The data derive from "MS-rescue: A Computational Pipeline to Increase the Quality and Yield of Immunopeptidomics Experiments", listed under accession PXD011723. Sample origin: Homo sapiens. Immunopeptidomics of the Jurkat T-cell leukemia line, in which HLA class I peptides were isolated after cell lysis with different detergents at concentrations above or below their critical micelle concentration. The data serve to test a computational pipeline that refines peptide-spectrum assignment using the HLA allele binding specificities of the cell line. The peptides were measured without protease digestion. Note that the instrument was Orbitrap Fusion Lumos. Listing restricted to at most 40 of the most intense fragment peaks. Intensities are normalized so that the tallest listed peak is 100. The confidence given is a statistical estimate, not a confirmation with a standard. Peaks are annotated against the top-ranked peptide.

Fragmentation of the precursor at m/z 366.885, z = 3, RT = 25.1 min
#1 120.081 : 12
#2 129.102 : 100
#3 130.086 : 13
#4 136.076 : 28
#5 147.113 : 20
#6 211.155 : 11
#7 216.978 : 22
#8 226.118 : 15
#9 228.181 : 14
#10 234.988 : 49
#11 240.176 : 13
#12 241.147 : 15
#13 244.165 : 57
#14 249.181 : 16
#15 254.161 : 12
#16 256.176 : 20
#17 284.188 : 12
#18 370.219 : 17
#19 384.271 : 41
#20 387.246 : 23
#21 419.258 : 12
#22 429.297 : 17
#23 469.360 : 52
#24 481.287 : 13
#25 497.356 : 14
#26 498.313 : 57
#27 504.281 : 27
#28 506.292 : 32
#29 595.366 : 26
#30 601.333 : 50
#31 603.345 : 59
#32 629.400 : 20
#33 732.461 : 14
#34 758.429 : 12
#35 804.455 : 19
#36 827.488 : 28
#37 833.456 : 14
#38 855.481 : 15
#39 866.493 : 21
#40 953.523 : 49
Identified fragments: 147.113 (y1), 244.165 (y2), 504.281 (y4), 601.333 (y5), 256.176 (b2), 370.219 (b3), 498.313 (b4), 595.366 (b5), 855.481 (b7), 129.102 (y1-18), 130.086 (y1-17), 120.081 (b2-17^2), 481.287 (b4-17), 241.147 (b4-17^2), 228.181 (a2), 827.488 (a7), 136.076 (imm. Y)
Top candidate: RVNKPPYPK - very strong, 99%
Molecular formula: C51H83N15O12 | Monoisotopic mass: 1097.6346 Da | Intensity explained: 48% | Bonds covered: 6 of 8 | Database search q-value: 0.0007 | Species: Homo sapiens | Order not fixed by the main ion series: R1-V2, P6-Y7